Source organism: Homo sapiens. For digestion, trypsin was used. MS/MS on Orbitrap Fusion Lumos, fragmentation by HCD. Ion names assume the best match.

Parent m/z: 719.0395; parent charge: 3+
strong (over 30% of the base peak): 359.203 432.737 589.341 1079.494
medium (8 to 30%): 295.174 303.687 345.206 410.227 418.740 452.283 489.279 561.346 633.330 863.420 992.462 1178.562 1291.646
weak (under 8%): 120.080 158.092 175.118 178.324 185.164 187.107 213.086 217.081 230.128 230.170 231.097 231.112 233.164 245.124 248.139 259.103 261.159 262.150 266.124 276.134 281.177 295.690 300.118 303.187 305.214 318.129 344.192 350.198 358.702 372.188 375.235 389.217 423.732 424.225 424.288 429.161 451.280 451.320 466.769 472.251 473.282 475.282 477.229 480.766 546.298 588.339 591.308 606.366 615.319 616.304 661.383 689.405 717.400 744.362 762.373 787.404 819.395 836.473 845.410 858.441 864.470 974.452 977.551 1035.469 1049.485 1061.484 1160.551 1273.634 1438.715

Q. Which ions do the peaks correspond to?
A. {"y_1 +R": 175.118, "y_2 +S": 262.150, "y_3 +I": 375.235, "y_4 +N": 489.279, "y_5 +G": 546.298, "y_6 +S": 633.330, "y_7 +E": 762.373, "y_8 +T": 863.420, "y_9 +E": 992.462, "y_10 +S": 1079.494, "y_11 +V": 1178.562, "y_12 +L": 1291.646, "y_13 +F": 1438.715, "b_1 +[+304.2071]-F": 452.283, "b_2 +H": 589.341, "b_2²⁺": 295.174, "b_3 +Q": 717.400, "b_3²⁺": 359.203, "b_4 +F": 864.470, "b_4²⁺": 432.737, "b_5 +L": 977.551, "y_1-NH3": 158.092, "y_2-NH3": 245.124, "y_4-NH3": 472.251, "y_6-H2O": 615.319, "y_6-NH3": 616.304, "y_7-H2O": 744.362, "y_8-H2O": 845.410, "y_9-H2O": 974.452, "y_10-H2O": 1061.484, "y_11-H2O": 1160.551, "y_12-H2O": 1273.634, "b_3-H2O²⁺": 350.198, "b_4-H2O²⁺": 423.732, "b_4-NH3²⁺": 424.225, "b_5-NH3²⁺": 480.766, "a_1": 424.288, "a_2": 561.346, "a_3": 689.405, "a_4": 836.473, "VS internal": 187.107, "ET-H2O internal": 213.086, "SE internal": 217.081, "ET internal": 231.097, "FL-CO internal": 233.164, "QF-CO internal": 248.139, "SGN internal": 259.103, "FL internal": 261.159, "HQ internal": 266.124, "QF internal": 276.134, "SET-H2O internal": 300.118, "SET internal": 318.129, "SGNI internal": 372.188, "QFL internal": 389.217, "F immonium": 120.080, "whole tag": 305.214}

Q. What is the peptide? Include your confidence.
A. [+304.2071]-FHQFLVSETESGNISR
Match confidence: 99%
Could also be: none in contention

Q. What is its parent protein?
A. RNA cytosine C(5)-methyltransferase NSUN2 (NSUN2, Q08J23), residues 145 to 160.

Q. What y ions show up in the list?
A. y1, y2, y3, y4, y5, y6, y7, y8, y9, y10, y11, y12 and y13.

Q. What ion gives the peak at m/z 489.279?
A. It is y_4 at m/z 489.279: the last 4 residues (NISR), charge 1+.